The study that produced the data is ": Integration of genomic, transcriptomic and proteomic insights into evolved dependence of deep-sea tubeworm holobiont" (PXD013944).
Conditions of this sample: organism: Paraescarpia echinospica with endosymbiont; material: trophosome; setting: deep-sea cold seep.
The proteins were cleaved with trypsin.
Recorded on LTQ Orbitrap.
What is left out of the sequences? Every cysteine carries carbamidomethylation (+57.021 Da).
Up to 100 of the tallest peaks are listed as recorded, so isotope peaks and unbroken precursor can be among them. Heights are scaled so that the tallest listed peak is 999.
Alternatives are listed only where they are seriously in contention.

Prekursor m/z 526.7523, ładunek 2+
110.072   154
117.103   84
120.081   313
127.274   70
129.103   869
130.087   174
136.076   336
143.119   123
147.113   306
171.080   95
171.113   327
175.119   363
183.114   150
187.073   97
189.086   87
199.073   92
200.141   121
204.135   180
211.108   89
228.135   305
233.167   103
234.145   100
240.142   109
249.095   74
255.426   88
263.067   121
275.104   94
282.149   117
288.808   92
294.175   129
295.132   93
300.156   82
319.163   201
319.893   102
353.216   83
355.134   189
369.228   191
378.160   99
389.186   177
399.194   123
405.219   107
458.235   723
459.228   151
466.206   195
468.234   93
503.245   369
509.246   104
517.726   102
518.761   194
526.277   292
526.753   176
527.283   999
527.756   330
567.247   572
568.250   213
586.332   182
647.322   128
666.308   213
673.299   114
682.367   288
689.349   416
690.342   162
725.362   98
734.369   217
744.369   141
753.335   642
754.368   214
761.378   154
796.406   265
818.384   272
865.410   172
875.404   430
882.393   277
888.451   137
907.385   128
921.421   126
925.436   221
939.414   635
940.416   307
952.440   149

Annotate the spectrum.
147.113,y1 +K
204.135,y2 +G
319.163,y3 +D
466.206,y4 +M[+15.9949]
567.247,y5 +T
666.308,y6 +V
753.335,y7 +S
882.393,y8 +E
939.414,y9 +G
171.113,b2 +LG
300.156,b3 +E
129.103,y1-H2O
130.087,y1-NH3
503.245,y5-CH4SO
689.349,y7-CH4SO
282.149,b3-H2O
143.119,a2
526.753,parent^2+
568.250,y5 isotope
940.416,y9 isotope

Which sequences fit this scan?
LGESVTM[+15.9949]DGK
Reliability: very strong, 99%
Lower-ranked matches: none found